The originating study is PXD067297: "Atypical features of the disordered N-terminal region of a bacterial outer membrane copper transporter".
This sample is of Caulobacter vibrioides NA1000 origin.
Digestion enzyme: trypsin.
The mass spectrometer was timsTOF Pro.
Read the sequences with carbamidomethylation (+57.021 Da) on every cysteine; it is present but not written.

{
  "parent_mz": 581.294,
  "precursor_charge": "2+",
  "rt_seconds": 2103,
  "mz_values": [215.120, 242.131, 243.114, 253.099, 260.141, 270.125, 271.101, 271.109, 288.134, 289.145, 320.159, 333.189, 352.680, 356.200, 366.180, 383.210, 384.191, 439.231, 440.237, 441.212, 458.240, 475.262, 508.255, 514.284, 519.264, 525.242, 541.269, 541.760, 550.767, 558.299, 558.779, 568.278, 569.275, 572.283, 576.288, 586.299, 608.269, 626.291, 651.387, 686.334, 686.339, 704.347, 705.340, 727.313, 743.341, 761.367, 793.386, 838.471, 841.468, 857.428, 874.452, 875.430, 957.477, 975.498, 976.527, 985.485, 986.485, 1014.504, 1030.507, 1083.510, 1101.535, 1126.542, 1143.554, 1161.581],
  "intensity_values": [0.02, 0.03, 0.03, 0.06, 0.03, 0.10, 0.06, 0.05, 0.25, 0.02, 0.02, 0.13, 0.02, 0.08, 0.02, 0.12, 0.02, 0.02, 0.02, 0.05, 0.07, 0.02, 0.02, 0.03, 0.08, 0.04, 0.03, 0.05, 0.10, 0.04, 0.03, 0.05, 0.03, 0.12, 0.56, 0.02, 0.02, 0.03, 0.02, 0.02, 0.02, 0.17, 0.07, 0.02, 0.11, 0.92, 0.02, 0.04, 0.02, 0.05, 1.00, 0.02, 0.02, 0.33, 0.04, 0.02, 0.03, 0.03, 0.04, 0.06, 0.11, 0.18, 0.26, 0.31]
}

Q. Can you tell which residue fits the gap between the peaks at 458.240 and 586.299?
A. Gap of 128.059 observed, consistent with residue mass 128.059 for glutamine (Q).

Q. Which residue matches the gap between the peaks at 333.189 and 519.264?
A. The residue mass of tryptophan (W) is 186.079, which matches the gap of 186.075.

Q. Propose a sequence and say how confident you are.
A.
1. WTLGQGWSAR, probability 0.99

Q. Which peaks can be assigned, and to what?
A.
* 874.452 = y8+
* 761.367 = y7+
* 576.288 = y5+
* 975.498 = y9+
* 1161.581 = precursor+
* 288.134 = b2+
* 704.347 = y6+
* 333.189 = y3+
* 572.283 = precursor-H2O++
* 383.210 = b3-H2O+
* 270.125 = b2-H2O+
* 519.264 = y4+
* 458.240 = b4+
* 857.428 = y8-NH3+
* 558.299 = a5+
* 260.141 = a2+
* 626.291 = b6-NH3+
* 569.275 = b5-NH3+
* 586.299 = b5+
* 686.339 = y6-H2O+
* 352.680 = y6++

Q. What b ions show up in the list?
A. b2, b4 and b5.

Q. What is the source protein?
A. TonB-dependent receptor (CCNA_01203, A0A0H3C6R8), residues 324 to 333.